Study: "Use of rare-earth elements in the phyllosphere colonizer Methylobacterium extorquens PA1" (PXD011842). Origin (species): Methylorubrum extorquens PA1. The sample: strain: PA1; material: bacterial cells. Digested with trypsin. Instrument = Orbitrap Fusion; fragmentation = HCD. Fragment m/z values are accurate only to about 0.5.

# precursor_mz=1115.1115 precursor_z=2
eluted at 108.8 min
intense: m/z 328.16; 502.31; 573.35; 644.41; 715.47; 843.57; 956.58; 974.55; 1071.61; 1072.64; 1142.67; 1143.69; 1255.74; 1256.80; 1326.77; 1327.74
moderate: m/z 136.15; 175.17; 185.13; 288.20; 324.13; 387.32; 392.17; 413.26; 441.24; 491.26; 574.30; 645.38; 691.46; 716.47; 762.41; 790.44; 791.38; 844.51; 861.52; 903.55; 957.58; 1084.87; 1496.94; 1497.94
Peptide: VIDLYEGLAIADIQAAADVLR
Certainty: 0.99
Monoisotopic mass: 2228.2052 Da
Explained intensity: 80%
Cleavages seen: 17 of 20
Measured neutral mass: 2228.208 Da
Order not fixed by the main ion series: V1-D3, Y5-E6
Fragment ions: y_11 = 1142.67, b_3 = 328.16, y_11 13C = 1143.69, y_10 = 1071.61, y_10 13C = 1072.64, y_12 = 1255.74, y_7 = 715.47, y_13 = 1326.77, y_8 = 843.57, y_4 = 502.31, y_9 = 956.58, y_6 = 644.41, y_5 = 573.35, b_9 = 974.55, y_3 = 387.32, b_4 = 441.24, y_1 = 175.17, b_7 = 790.44, y_9 13C = 957.58, a_7 = 762.41, a_4 = 413.26, b_8 = 903.55, y_8 13C = 844.51, y_2 = 288.20, a_2 = 185.13, b_14-NH3 = 1497.94, y_15 = 1496.94, y_6 13C = 645.38, y_7 13C = 716.47, Y immonium = 136.15